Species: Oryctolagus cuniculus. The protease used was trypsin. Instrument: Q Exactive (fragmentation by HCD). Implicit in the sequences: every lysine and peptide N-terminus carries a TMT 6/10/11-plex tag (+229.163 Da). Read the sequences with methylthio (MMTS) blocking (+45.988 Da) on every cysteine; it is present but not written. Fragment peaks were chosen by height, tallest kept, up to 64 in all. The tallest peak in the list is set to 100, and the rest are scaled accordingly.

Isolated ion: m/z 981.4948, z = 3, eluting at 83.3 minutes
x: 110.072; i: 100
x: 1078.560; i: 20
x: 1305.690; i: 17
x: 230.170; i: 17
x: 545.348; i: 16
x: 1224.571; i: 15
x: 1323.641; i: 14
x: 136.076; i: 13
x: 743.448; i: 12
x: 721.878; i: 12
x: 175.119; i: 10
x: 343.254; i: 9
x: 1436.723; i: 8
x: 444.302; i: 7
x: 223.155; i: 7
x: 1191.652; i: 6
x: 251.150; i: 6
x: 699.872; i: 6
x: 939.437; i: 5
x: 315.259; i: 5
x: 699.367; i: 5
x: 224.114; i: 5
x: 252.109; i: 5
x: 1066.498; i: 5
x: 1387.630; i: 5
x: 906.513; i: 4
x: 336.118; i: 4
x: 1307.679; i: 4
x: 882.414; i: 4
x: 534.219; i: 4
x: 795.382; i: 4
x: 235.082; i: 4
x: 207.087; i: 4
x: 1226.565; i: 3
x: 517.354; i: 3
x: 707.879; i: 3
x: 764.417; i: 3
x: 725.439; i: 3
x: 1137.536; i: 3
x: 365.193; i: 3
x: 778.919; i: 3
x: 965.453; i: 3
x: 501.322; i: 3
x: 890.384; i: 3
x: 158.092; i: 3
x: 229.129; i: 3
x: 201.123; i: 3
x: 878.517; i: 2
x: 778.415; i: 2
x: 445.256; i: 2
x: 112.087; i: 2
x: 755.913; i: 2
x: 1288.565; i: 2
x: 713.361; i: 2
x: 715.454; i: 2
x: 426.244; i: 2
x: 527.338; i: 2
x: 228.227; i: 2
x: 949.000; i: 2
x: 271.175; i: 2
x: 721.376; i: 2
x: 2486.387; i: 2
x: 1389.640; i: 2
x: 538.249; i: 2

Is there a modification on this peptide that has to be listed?
Yes. Modification(s): oxidation on M17.

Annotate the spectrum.
110.072 imm H, 112.087 imm R-17, 136.076 imm Y, 158.092 y1-17, 175.119 y1, 201.123 VT internal, 223.155 HL-28 internal, 224.114 NH-28 internal, 230.170 tag ion, 251.150 HL internal, 252.109 NH internal, 271.175 y2-17, 315.259 a1, 336.118 YGD internal, 343.254 b1, 365.193 LNH internal, 444.302 b2, 517.354 a3, 527.338 b3-18, 534.219 PTYGD internal, 538.249 y4, 545.348 b3, 713.361 b11-17(2+), 715.454 a5, 721.878 b11(2+), 725.439 b5-18, 743.448 b5, 778.415 b12(2+), 778.919 b12(2+) M+1, 795.382 y7, 878.517 a6, 882.414 y8, 906.513 b6, 949.000 b16-17(2+), 965.453 y9-64, 1066.498 y10-64, 1078.560 b8, 1137.536 y11-64, 1191.652 b9, 1224.571 y12-64, 1288.565 y12, 1305.690 b10, 1323.641 y13-64, 1387.630 y13, 1436.723 y14-64

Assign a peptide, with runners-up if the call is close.
* LTTPTYGDLNHLVSATM[Oxidation]SGVTTCLR (confidence 0.99)

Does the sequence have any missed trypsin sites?
Missed sites: 0.

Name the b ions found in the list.
b1, b2, b3, b5, b6, b8, b9, b10, b11 and b12.

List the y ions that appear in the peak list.
y1, y4, y7, y8, y12 and y13.